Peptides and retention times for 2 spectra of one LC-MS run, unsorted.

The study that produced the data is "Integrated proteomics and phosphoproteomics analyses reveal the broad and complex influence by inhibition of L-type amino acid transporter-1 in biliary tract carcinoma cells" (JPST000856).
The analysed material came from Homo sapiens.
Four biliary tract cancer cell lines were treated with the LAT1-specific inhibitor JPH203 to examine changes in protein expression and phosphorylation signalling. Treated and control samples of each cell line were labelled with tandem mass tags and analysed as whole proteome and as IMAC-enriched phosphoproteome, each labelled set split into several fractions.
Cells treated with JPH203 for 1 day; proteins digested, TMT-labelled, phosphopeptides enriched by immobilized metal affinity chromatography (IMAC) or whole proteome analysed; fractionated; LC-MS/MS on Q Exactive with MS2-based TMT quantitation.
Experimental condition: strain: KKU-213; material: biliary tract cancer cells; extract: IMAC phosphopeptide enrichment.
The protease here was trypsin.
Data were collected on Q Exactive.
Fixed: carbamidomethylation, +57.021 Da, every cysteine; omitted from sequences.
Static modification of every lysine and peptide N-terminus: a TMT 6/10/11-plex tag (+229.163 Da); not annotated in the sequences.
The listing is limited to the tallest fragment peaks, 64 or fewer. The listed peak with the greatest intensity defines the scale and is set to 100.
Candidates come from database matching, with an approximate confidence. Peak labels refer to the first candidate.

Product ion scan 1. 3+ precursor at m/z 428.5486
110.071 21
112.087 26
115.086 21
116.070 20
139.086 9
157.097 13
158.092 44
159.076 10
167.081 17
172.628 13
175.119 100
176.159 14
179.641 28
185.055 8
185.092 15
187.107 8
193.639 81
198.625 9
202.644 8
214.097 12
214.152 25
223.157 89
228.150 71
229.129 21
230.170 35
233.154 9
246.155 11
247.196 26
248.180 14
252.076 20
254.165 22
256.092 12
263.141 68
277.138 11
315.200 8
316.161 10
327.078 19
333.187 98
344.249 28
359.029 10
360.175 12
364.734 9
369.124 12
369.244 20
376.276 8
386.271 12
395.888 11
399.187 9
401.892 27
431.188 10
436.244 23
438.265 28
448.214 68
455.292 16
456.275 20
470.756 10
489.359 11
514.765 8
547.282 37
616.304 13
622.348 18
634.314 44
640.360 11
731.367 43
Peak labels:
175.119: y1 +R
246.155: y2 +A
333.187: y3 +S
448.214: y4 +D
547.282: y5 +V
634.314: y6 +S
731.367: y7 +P
386.271: b1 +R
193.639: b1 2+
277.138: b2 2+ +S[Phospho]
158.092: y1-NH3
229.129: y2-NH3
316.161: y3-NH3
431.188: y4-NH3
616.304: y6-H2O
455.292: b2-H3PO4
228.150: b2-H3PO4 2+
360.175: b4-H2O 2+
470.756: b7-H3PO4 2+
395.888: precursor-H3PO4 3+
157.097: internal PS-CO
159.076: internal SA
167.081: internal PS-H2O
185.092: internal PS
187.107: internal SV
399.187: internal PSVD
112.087: Imm-R-NH3
230.170: tag ion
Candidate: RS[Phospho]PSVDSAR (confidence 99%)
RT: 28.8 min

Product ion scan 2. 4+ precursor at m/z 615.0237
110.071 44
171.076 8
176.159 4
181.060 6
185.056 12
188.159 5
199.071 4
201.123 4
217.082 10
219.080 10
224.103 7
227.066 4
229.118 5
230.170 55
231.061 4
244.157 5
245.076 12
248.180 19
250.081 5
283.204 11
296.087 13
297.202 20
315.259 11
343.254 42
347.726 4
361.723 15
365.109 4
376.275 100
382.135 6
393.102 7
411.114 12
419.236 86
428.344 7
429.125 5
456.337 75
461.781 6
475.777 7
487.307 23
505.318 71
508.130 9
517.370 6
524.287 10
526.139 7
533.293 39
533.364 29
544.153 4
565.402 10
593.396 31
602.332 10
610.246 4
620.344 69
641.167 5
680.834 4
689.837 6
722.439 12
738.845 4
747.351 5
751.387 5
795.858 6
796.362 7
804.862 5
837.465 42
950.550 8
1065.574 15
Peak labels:
376.275: y1 +K
505.318: y2 +E
620.344: y3 +D
751.387: y4 +M
343.254: b1 +L
456.337: b2 +L
593.396: b3 +H
297.202: b3 2+
722.439: b4 +E
361.723: b4 2+
837.465: b5 +D
419.236: b5 2+
950.550: b6 +L
475.777: b6 2+
1065.574: b7 +D
533.293: b7 2+
487.307: y2-H2O
244.157: y2-H2O 2+
602.332: y3-H2O
524.287: b7-H2O 2+
689.837: b10-H3PO4 2+
747.351: b11-H3PO4 2+
804.862: b12-H3PO4 2+
315.259: a1
428.344: a2
565.402: a3
201.123: internal DL-CO
217.082: internal ED-CO
227.066: internal ED-H2O
229.118: internal DL
231.061: internal DD
245.076: internal ED
382.135: internal HED
110.071: Imm-H
230.170: tag ion
Candidate: LLHEDLDES[Phospho]DDDMDEK (confidence 99%)
RT: 68.0 min